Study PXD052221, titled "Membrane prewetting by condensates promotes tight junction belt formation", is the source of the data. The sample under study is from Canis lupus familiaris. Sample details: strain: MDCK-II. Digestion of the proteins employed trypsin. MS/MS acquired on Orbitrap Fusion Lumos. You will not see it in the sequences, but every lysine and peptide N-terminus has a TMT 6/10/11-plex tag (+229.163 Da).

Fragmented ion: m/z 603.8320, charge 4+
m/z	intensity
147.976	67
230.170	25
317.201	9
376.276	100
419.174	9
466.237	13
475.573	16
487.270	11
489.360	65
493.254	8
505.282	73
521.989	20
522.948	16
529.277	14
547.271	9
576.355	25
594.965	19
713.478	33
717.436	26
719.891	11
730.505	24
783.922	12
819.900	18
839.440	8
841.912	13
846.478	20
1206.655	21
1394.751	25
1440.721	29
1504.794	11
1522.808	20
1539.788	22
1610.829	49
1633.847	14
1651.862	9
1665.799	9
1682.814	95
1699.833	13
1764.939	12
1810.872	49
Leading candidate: STSVIEQGGIQTVDQLIK, carrying a calcium ion in place of two protons (+37.947 Da) at an undetermined site
Assignment confidence: 90%
Protein: Programmed cell death 6-interacting protein (PDCD6IP, A0A8C0PIN7); Protein positions: 421-438; Neutral mass: 2411.299 Da
Peak annotations:
147.976	67	unknown
230.170	25	tag ion
317.201	9	b1
376.276	100	y1
419.174	9	unknown
466.237	13	unknown
475.573	16	unknown
487.270	11	b3-H2O
489.360	65	y2
493.254	8	unknown
505.282	73	b3
521.989	20	unknown
522.948	16	unknown
529.277	14	unknown
547.271	9	unknown
576.355	25	unknown
594.965	19	unknown
713.478	33	y4-NH3
717.436	26	b5
719.891	11	y11^2
730.505	24	y4
783.922	12	y12^2
819.900	18	unknown
839.440	8	y13-H2O^2
841.912	13	unknown
846.478	20	b6
1206.655	21	precursor^2
1394.751	25	unknown
1440.721	29	unknown
1504.794	11	unknown
1522.808	20	unknown
1539.788	22	unknown
1610.829	49	unknown
1633.847	14	unknown
1651.862	9	unknown
1665.799	9	b14-NH3
1682.814	95	b14
1699.833	13	unknown
1764.939	12	unknown
1810.872	49	b15